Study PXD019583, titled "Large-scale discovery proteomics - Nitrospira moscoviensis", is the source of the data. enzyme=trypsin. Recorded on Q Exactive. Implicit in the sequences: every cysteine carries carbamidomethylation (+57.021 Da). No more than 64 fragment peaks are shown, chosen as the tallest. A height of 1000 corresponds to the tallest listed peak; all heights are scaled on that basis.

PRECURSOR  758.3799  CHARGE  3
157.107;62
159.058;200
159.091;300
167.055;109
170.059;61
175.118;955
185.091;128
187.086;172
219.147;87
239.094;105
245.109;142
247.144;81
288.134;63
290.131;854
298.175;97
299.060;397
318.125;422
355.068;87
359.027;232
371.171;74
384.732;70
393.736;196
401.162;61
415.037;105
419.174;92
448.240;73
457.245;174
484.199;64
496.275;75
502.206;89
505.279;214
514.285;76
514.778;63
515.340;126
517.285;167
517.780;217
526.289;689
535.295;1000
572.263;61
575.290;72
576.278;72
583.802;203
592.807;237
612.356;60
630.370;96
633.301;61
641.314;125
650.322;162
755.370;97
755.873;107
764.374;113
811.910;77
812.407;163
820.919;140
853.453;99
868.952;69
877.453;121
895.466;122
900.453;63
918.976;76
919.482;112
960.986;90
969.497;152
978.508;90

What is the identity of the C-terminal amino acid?
R, that is, arginine.

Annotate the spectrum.
| m/z | ion |
|---|---|
| 535.30 | y9²⁺ |
| 175.12 | y1 |
| 290.13 | a2 |
| 526.29 | y9-H2O²⁺ |
| 318.13 | b2 |
| 159.09 | immonium W |
| 592.81 | y10²⁺ |
| 583.80 | y10-H2O²⁺ |
| 393.74 | y6²⁺ |
| 812.41 | y14-NH3²⁺ |
| 650.32 | y11²⁺ |
| 969.50 | y17-H2O²⁺ |
| 820.92 | y14²⁺ |
| 515.34 | y4 |
| 641.31 | y11-H2O²⁺ |
| 877.45 | y15²⁺ |
| 764.37 | y13²⁺ |
| 919.48 | y16-H2O²⁺ isotope |
| 755.87 | y13-H2O²⁺ isotope |
| 755.37 | y13-H2O²⁺ |
| 630.37 | y5 |
| 419.17 | b3 |
| 978.51 | y17²⁺ |
| 502.21 | b4-H2O |
| 811.91 | y14-H2O²⁺ |
| 918.98 | y16-H2O²⁺ |
| 384.73 | y6-H2O²⁺ |
| 868.95 | y15-NH3²⁺ |
| 288.13 | WT internal |
| 157.11 | y1-H2O |
| 401.16 | b3-H2O |
| 633.30 | b5 |
| 612.36 | y5-H2O |

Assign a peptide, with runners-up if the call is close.
MWTTLLLDDDPADRDAIRR
Confidence in the match: high
Alternatives: n/a

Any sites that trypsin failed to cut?
2, namely after R14 and R18.

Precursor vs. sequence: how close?
The computed m/z is 758.3829; the error is therefore -4.0 ppm.

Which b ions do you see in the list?
b2, b3 and b5.

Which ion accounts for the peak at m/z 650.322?
The identity of the m/z 650.322 peak is y11²⁺: the last 11 residues (DDPADRDAIRR), charge 2+.